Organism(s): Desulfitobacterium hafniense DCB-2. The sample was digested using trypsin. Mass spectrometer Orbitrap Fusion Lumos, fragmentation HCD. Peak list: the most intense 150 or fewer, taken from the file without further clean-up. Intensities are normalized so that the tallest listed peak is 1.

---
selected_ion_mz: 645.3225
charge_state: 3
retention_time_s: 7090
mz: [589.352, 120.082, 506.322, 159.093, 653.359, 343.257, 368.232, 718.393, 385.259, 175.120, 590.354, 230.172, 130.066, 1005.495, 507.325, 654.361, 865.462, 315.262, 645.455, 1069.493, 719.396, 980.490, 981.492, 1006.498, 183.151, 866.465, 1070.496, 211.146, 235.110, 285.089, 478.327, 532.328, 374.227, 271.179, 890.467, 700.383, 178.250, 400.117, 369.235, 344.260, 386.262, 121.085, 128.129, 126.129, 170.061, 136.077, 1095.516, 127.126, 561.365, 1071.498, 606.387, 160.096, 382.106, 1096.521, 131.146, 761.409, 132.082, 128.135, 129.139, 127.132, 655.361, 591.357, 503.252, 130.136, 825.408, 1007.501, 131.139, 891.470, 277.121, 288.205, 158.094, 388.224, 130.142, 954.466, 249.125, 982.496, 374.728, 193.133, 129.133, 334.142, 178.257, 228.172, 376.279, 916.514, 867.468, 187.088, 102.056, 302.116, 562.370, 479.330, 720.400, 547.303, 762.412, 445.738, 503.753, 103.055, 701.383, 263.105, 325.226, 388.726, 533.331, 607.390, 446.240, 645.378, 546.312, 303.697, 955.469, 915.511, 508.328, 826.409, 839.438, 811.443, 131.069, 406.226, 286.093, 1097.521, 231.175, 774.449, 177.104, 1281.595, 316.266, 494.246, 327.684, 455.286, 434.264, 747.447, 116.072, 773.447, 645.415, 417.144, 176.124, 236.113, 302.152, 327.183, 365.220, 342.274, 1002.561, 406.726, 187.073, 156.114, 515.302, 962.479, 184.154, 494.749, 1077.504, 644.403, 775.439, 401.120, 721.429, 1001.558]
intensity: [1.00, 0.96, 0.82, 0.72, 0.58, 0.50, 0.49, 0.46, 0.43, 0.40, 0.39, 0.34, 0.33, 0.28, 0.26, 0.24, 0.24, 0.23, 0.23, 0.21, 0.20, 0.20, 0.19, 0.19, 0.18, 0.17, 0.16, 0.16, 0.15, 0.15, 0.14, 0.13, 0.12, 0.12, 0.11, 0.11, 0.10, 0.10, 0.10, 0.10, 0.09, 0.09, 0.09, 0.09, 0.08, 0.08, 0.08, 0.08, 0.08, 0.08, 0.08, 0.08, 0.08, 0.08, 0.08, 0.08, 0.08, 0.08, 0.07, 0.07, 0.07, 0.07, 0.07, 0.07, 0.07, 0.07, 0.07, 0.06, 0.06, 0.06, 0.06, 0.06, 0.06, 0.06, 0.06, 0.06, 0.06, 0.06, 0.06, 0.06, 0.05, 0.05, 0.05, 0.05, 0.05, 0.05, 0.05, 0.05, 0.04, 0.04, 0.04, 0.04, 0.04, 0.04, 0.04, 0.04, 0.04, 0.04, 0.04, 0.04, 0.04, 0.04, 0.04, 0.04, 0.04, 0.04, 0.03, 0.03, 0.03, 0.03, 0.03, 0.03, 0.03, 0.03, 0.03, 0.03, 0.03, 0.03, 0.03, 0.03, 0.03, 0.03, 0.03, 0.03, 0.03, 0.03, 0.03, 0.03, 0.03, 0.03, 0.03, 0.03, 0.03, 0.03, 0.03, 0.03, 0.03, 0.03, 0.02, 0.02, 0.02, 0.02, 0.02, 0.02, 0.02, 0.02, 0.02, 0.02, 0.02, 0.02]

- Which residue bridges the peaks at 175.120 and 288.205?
  The residue matching the gap of 113.085 is leucine or isoleucine (L/I), residue mass 113.084.

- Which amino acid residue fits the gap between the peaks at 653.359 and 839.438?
  The gap equals 186.079 and corresponds to tryptophan (W), which has a residue mass of 186.079.

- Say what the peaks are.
  * 175.120 = y(1) +R
* 288.205 = y(2) +L
* 385.259 = y(3) +P
* 193.133 = y(3)++
* 532.328 = y(4) +F
* 589.352 = y(5) +G
* 718.393 = y(6) +E
* 865.462 = y(7) +F
* 980.490 = y(8) +D
* 1095.516 = y(9) +D
* 1281.595 = y(10) +W
* 343.257 = b(1) +[TMT6plex]-I
* 506.322 = b(2) +Y
* 653.359 = b(3) +M[Oxidation]
* 839.438 = b(4) +W
* 954.466 = b(5) +D
* 1069.493 = b(6) +D
* 158.094 = y(1)-NH3
* 271.179 = y(2)-NH3
* 368.232 = y(3)-NH3
* 515.302 = y(4)-NH3
* 700.383 = y(6)-H2O
* 962.479 = y(8)-H2O
* 1077.504 = y(9)-H2O
* 775.439 = b(4)-CH4SO
* 890.467 = b(5)-CH4SO
* 1005.495 = b(6)-CH4SO
* 315.262 = a(1)
* 478.327 = a(2)
* 811.443 = a(4)
* 183.151 = internal PL-CO
* 187.073 = internal EG
* 211.146 = internal PL
* 235.110 = internal DF-CO
* 249.125 = internal FE-CO
* 263.105 = internal DF
* 277.121 = internal FE
* 302.116 = internal WD
* 302.152 = internal GFP
* 334.142 = internal FEG
* 417.144 = internal WDD
* 102.056 = Imm-E
* 120.082 = Imm-F
* 136.077 = Imm-Y
* 159.093 = Imm-W
* 230.172 = whole tag
* 126.129 = reporter ion
* 127.126 = reporter ion
* 127.132 = reporter ion
* 128.129 = reporter ion
* 128.135 = reporter ion
* 129.133 = reporter ion
* 129.139 = reporter ion
* 130.136 = reporter ion
* 130.142 = reporter ion
* 131.139 = reporter ion
* 131.146 = reporter ion
* 121.085 = Imm-F iso1
* 160.096 = Imm-W iso1
* 176.124 = y(1) iso1
* 184.154 = internal PL-CO iso1
* 231.175 = whole tag iso1
* 236.113 = internal DF-CO iso1
* 316.266 = a(1) iso1
* 344.260 = b(1) iso1
* 369.235 = y(3)-NH3 iso1
* 386.262 = y(3) iso1
* 479.330 = a(2) iso1
* 507.325 = b(2) iso1
* 508.328 = b(2) iso2
* 533.331 = y(4) iso1
* 590.354 = y(5) iso1
* 591.357 = y(5) iso2
* 654.361 = b(3) iso1
* 655.361 = b(3) iso2
* 701.383 = y(6)-H2O iso1
* 719.396 = y(6) iso1
* 720.400 = y(6) iso2
* 866.465 = y(7) iso1
* 867.468 = y(7) iso2
* 891.470 = b(5)-CH4SO iso1
* 955.469 = b(5) iso1
* 981.492 = y(8) iso1
* 982.496 = y(8) iso2
* 1006.498 = b(6)-CH4SO iso1
* 1007.501 = b(6)-CH4SO iso2
* 1070.496 = b(6) iso1
* 1071.498 = b(6) iso2
* 1096.521 = y(9) iso1
* 1097.521 = y(9) iso2

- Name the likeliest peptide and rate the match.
  1. [TMT6plex]-IYM[Oxidation]WDDFEGFPLR (prob. 0.99)

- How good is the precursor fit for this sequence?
  The theoretical value, m/z 645.3167, yields a relative error of +9.0 ppm.

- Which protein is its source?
  NADH-quinone oxidoreductase subunit C (nuoC, B8FRK5), residues 130 to 142.

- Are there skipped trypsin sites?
  None were missed.